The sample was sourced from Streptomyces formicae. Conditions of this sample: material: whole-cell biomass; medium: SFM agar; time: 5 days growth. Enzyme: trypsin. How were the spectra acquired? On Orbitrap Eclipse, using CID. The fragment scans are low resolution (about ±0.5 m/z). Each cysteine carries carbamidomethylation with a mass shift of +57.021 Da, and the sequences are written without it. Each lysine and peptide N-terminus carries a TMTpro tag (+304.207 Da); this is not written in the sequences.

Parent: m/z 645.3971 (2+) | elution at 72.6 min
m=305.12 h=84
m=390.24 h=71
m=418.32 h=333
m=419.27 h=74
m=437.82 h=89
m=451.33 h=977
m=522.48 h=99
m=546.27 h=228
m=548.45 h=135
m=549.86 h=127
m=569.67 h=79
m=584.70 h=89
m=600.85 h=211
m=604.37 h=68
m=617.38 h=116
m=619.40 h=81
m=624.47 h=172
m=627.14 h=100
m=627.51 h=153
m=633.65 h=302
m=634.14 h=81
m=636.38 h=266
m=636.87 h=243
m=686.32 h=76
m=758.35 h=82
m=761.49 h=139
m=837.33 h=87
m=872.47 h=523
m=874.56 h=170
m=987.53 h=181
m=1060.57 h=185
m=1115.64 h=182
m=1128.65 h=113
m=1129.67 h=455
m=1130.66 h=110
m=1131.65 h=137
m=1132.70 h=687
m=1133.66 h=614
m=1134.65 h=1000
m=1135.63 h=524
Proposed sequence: LNASALLGAR
Conf.: confident
Modified residues: only the fixed ones
Molecular formula: C50[13C]7H101N15[15N]2O16
Mass error: +0.7 ppm
Intensity explained: 21%
Cleavages seen: 6 of 9
Species: Streptomyces formicae
Measured neutral mass: 1288.780 Da
Stretches of unproven order: A3-A5, G8-A9
Ions assigned:
872.47 → y9
418.32 → b1
636.38 → precursor-H2O++
1115.64 → b9
987.53 → b7
874.56 → b6
761.49 → b5
758.35 → y8
419.27 → b1 isotope
390.24 → a1